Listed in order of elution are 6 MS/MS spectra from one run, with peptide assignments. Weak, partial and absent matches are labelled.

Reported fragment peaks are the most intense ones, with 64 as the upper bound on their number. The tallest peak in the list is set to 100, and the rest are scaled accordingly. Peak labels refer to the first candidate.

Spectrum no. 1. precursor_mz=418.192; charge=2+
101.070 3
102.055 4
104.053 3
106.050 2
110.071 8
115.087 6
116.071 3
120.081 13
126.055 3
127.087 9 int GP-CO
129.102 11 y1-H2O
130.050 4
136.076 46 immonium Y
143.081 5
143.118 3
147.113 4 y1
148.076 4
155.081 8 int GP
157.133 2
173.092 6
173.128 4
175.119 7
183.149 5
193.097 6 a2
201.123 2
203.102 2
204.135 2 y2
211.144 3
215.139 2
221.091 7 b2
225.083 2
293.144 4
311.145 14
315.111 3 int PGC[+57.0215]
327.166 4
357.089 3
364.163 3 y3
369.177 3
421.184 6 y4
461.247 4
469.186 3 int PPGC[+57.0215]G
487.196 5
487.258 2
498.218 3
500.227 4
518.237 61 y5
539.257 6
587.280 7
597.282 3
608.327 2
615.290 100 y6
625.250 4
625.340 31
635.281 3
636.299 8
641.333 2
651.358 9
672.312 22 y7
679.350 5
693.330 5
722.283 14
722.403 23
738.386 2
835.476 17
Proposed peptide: YGPPGC[+57.0215]GK
Match confidence: 99%
Explained intensity: 50% | Neutral mass: 834.369 Da | Stretches of unproven order: none

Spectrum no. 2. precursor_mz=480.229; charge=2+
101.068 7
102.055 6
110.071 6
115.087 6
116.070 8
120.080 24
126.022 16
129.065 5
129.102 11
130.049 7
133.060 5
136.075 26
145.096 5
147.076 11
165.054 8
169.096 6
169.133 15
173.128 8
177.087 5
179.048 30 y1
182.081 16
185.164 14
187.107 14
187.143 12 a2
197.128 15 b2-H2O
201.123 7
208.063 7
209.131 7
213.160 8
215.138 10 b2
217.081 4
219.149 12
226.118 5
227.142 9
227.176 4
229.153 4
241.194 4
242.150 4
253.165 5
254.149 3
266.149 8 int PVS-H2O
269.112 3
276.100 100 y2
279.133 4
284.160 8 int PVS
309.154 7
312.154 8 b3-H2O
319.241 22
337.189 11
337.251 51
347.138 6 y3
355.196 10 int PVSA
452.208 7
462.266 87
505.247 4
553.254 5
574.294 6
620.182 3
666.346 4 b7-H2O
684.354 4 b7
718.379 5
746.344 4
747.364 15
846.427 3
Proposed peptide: ITDPVSAPC[+57.0215]
Match confidence: 80%
Neutral mass: 958.443 Da

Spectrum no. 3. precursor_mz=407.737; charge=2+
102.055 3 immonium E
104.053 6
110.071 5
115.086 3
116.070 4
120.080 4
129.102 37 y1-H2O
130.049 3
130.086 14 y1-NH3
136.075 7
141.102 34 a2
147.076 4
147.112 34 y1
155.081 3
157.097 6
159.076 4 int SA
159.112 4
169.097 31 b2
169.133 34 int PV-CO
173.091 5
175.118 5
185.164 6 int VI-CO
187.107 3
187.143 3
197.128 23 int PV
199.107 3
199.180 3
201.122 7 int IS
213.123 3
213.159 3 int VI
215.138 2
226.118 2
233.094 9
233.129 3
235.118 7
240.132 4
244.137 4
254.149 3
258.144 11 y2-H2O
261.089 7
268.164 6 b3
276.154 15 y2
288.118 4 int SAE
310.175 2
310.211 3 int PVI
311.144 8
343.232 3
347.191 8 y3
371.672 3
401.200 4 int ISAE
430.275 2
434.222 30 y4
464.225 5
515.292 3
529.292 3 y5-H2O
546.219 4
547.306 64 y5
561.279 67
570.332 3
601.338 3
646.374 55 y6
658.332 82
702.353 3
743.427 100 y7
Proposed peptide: APVISAEK
Match confidence: 99%
Explained intensity: 64% | Neutral mass: 813.459 Da | Stretches of unproven order: none

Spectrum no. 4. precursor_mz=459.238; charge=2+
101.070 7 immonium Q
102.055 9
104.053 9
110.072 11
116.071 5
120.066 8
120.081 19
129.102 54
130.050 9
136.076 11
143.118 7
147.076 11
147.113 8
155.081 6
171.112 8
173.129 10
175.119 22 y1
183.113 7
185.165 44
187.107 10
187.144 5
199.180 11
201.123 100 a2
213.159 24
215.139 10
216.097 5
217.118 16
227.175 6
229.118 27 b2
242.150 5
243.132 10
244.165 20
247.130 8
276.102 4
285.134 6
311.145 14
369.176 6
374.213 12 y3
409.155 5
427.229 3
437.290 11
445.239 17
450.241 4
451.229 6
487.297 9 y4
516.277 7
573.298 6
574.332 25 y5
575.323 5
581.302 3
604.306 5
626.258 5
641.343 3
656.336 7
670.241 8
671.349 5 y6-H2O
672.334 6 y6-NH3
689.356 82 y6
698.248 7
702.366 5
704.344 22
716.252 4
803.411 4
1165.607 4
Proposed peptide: DIDSLAQR
Match confidence: 95%
Explained intensity: 35% | Neutral mass: 916.461 Da | Stretches of unproven order: D1-I2, A6-Q7

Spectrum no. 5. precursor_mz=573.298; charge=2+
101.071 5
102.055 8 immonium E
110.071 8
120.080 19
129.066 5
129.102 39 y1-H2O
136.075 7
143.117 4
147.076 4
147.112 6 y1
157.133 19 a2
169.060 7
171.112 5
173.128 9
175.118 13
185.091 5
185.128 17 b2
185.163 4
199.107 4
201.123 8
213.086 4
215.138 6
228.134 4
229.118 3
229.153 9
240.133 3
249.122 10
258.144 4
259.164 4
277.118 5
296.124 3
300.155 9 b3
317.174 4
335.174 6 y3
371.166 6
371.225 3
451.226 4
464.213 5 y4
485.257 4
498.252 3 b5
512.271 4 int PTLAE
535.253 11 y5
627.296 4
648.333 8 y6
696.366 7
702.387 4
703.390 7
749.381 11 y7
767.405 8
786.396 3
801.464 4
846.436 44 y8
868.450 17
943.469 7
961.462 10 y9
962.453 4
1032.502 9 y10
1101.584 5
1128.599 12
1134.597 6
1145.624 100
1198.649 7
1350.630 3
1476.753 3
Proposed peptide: IADPTLAEMGK
Match confidence: 99%
Explained intensity: 35% | Neutral mass: 1144.581 Da | Stretches of unproven order: M9-G10

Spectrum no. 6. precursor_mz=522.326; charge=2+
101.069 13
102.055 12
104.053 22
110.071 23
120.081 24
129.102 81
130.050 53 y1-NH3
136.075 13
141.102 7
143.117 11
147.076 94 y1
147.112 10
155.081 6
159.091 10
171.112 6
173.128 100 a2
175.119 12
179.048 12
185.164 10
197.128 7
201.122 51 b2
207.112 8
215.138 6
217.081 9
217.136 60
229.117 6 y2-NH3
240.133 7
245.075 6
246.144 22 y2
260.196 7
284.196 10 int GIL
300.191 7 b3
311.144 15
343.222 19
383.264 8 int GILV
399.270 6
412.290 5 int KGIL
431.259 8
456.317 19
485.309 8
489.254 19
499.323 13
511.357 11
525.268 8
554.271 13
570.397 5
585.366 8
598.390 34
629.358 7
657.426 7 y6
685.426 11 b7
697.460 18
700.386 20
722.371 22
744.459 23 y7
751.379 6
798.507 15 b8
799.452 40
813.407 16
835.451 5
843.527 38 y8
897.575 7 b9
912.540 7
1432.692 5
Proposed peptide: SLVSKGILVQ
Match confidence: 95%
Explained intensity: 39% | Neutral mass: 1042.637 Da | Stretches of unproven order: S1-L2, K5-I7

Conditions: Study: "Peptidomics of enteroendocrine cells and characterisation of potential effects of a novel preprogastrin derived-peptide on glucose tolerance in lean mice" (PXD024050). The sample comes from Mus musculus. FACS-sorted cells or tissue homogenised in 6 M guanidine HCl, 80% acetonitrile precipitation, HLB µElution SPE, reduction and alkylation; nano-flow LC-MS/MS on Q Exactive Plus, data-dependent acquisition, PEAKS identification. Protease digestion: not performed.